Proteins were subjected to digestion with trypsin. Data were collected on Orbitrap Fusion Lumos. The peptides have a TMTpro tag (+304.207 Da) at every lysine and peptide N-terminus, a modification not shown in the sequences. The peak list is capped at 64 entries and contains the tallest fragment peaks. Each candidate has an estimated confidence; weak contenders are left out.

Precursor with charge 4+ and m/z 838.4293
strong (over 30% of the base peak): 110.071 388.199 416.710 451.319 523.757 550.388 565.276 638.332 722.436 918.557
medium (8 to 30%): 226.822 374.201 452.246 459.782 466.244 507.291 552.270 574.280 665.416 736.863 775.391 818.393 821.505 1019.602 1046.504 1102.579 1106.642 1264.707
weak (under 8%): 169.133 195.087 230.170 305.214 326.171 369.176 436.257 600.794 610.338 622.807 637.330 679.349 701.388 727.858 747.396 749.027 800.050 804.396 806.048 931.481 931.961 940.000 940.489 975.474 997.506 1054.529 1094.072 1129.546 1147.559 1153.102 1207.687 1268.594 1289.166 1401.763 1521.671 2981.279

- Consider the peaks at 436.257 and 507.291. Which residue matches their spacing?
  Between the peaks lies a gap of 71.034, matching alanine (A), for which the residue mass is 71.037.

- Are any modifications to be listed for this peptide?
  No, none.

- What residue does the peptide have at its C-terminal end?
  Lysine, symbol K.

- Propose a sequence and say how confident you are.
  MAMHGVDTPIDYLNSHGTSTPVGDVK
How sure: 99%

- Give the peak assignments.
  110.071 is Imm-H | 195.087 is int(HG) | 305.214 is tag ion | 326.171 is int(PID) | 369.176 is int(PVGD) | 388.199 is b4++ | 416.710 is b5++ | 436.257 is b1 | 451.319 is y1 | 459.782 is y6++ | 466.244 is b6++ | 507.291 is b2 | 523.757 is b7++ | 550.388 is y2 | 565.276 is b8-H2O++ | 574.280 is b8++ | 610.338 is a3 | 622.807 is b9++ | 638.332 is b3 | 665.416 is y3 | 679.349 is b10++ | 701.388 is y11++ | 722.436 is y4 | 727.858 is b11-H2O++ | 736.863 is b11++ | 747.396 is a4 | 749.027 is b18+++ | 775.391 is b4 | 818.393 is b12++ | 821.505 is y5 | 918.557 is y6 | 931.481 is b6 | 931.961 is b14++ | 940.000 is y15++ | 975.474 is b15++ | 997.506 is y16++ | 1019.602 is y7 | 1046.504 is b7 | 1094.072 is y18-NH3++ | 1102.579 is y18++ | 1106.642 is y8 | 1129.546 is b8-H2O | 1147.559 is b8 | 1153.102 is y19++ | 1207.687 is y9 | 1264.707 is y10 | 1401.763 is y11

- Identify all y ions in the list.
  y1, y2, y3, y4, y5, y6, y7, y8, y9, y10, y11, y15, y16, y18 and y19.

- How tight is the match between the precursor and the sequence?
  Referenced to the computed m/z of 838.4306, the error is -1.5 ppm.